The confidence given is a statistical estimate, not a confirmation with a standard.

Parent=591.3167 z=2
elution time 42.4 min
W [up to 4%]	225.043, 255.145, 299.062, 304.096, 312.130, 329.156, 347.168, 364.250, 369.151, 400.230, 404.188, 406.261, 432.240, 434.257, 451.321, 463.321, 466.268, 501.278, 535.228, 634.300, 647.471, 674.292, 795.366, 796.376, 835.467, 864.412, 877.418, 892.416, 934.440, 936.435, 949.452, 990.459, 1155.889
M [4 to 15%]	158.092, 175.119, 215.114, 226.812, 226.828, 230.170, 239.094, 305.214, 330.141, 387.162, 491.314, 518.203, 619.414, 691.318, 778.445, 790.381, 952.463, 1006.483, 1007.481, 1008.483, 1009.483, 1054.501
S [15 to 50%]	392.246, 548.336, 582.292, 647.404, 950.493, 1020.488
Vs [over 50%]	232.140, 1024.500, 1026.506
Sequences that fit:
1) [+304.2071]-SVGVMGDGR, probability 99%
PTMs: a TMTpro tag on the N-terminus
Formula: C42[13C]7H85N13[15N]2O16S
Calculated monoisotopic mass: 1180.6195 Da
Explained intensity: 44%
Cleavages seen: 8 of 8
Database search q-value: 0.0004
Residues whose order the peaks leave open: none
Fragment assignments: {"158.092": "y1-17", "175.119": "y1", "215.114": "y2-17", "232.140": "y2", "304.096": "internal MGD", "305.214": "intact tag", "329.156": "y3-18", "330.141": "y3-17", "347.168": "y3", "364.250": "a1", "387.162": "y4-17", "392.246": "b1", "404.188": "y4", "463.321": "a2", "491.314": "b2", "518.203": "y5-17", "535.228": "y5", "548.336": "b3", "634.300": "y6", "647.404": "b4", "674.292": "y7-17", "691.318": "y7", "778.445": "b5", "790.381": "y8", "835.467": "b6", "950.493": "b7"}

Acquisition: The peptides come from proteins digested with trypsin. Spectrometer: Orbitrap Fusion Lumos.